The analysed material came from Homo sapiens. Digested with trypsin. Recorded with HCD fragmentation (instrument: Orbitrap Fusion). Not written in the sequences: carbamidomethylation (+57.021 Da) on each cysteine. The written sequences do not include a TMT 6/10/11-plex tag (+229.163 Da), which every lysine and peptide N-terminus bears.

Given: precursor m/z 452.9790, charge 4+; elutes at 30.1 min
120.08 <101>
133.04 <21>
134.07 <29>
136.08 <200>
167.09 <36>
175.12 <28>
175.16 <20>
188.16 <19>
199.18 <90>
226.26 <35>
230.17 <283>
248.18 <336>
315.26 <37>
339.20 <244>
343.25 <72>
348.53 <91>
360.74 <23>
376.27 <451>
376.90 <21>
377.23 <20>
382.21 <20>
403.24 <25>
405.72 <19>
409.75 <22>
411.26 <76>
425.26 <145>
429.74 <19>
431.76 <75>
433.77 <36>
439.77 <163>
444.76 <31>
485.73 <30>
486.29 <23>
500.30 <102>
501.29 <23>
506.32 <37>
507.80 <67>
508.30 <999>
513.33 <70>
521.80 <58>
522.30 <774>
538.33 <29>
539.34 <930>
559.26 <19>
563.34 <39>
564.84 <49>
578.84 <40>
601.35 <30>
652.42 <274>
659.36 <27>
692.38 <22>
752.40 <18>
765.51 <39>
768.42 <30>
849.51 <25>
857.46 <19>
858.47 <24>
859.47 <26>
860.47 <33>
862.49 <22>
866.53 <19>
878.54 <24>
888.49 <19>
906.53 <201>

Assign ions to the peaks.
y1+ +K at 376.27 | y2+ +H at 513.33 | y4++ +CH at 405.72 | y5++ +C at 485.73 | y6++ +F at 559.26 | b1+ +I at 343.25 | b2+ +Y at 506.32 | b3+ +G at 563.34 | b4+ +E at 692.38 | a1+ at 315.26 | imm. F at 120.08 | imm. C(cam) at 133.04 | imm. Y at 136.08 | tag ion at 230.17

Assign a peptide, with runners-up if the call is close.
IYGEFCCHHK
P(correct): 99%

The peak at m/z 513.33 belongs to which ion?
m/z 513.33 is due to y2+, that is, the last 2 residues (HK), charge 1+.